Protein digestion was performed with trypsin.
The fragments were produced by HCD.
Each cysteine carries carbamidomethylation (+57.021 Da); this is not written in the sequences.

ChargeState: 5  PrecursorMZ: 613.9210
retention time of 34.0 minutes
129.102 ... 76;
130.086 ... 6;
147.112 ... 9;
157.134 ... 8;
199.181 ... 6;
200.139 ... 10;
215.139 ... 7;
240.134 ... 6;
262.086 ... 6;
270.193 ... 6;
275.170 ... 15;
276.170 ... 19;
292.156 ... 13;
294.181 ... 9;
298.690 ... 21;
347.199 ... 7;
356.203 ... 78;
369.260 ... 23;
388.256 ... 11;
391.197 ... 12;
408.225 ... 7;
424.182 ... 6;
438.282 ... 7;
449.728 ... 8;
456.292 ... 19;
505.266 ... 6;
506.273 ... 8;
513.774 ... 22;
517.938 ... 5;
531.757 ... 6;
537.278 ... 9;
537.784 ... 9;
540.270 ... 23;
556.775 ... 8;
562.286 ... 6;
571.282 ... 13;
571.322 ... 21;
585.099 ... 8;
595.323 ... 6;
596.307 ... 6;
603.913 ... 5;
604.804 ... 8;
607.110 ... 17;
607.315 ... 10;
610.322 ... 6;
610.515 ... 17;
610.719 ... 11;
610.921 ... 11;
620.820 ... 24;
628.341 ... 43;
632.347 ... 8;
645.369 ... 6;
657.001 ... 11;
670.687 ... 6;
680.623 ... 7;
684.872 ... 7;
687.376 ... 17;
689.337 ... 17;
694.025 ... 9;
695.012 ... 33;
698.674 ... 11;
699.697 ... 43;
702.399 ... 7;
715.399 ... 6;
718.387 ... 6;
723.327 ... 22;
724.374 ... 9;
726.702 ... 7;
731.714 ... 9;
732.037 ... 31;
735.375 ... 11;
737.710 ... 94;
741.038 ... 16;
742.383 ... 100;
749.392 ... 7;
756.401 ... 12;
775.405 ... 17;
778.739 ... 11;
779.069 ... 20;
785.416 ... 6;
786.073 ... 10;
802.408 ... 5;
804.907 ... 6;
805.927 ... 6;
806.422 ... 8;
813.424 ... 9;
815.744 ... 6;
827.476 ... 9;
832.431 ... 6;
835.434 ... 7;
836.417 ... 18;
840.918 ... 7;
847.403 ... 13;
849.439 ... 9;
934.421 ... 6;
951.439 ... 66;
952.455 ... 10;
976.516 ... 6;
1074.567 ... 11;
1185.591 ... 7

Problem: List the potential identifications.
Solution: RLVSDGNINSDRIQEKVDSIDDRHRK
Posterior probability: 0.99

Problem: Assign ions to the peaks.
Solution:
742.383,b7
737.710,y18^3
356.203,y5^2
129.102,y1-H2O
699.697,y17^3
628.341,b6
620.820,y10^2
369.260,b3
540.270,y23^5
513.774,y8^2
571.322,b5
298.690,y4^2
456.292,b4
610.515,prec-NH3^5
775.405,y19^3
571.282,y9^2
610.921,prec-NH3^5 iso2
610.719,prec-NH3^5 iso1
813.424,y13^2
724.374,b7-H2O
147.112,y1
632.347,y15^3
684.872,y11^2
749.392,y12^2
840.918,b15-NH3^2
347.199,y5-H2O^2
438.282,b4-H2O
270.193,b2
505.266,y8-NH3^2
832.431,y21^3
804.907,y13-NH3^2
562.286,y9-H2O^2
670.687,y16^3
610.322,prec-H2O^5
130.086,y1-NH3